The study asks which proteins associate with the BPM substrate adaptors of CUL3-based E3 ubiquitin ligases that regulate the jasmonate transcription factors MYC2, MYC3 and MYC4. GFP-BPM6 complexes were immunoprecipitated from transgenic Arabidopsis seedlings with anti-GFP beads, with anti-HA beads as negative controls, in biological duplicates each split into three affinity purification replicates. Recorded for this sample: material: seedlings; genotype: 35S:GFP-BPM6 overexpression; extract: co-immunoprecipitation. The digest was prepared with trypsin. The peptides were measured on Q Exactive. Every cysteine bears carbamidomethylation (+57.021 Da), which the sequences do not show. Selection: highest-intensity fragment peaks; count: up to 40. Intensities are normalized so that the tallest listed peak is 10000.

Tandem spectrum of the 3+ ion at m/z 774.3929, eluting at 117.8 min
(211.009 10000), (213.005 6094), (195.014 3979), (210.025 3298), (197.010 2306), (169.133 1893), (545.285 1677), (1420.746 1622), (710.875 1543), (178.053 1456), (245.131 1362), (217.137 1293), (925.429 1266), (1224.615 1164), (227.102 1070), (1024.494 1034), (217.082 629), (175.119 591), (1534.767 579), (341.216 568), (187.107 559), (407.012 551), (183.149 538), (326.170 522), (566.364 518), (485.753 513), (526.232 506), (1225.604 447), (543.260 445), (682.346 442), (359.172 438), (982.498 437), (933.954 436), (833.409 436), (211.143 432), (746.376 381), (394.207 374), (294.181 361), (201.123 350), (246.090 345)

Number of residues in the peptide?
A total of 20 residues.

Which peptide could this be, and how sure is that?
LMNPSLMNPVSLVENHPLCR, 99%

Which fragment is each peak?
y1 (175.119); a2 (217.137); b2 (245.131); b3 (359.172); b5-NH3 (526.232); b5 (543.260); y4 (545.285); y5 (682.346); y12++ (710.875); y14++ (833.409); y7 (925.429); y8 (1024.494); y10 (1224.615); y12 (1420.746); y13 (1534.767)

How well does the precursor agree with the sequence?
Calculated m/z 774.3903 implies an error of +3.4 ppm.

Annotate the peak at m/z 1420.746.
The ion y12 accounts for m/z 1420.746: the last 12 residues (PVSLVENHPLCR), charge 1+.

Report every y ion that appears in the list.
y1, y4, y5, y7, y8, y10, y12, y13 and y14.

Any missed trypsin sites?
Missed sites: 0.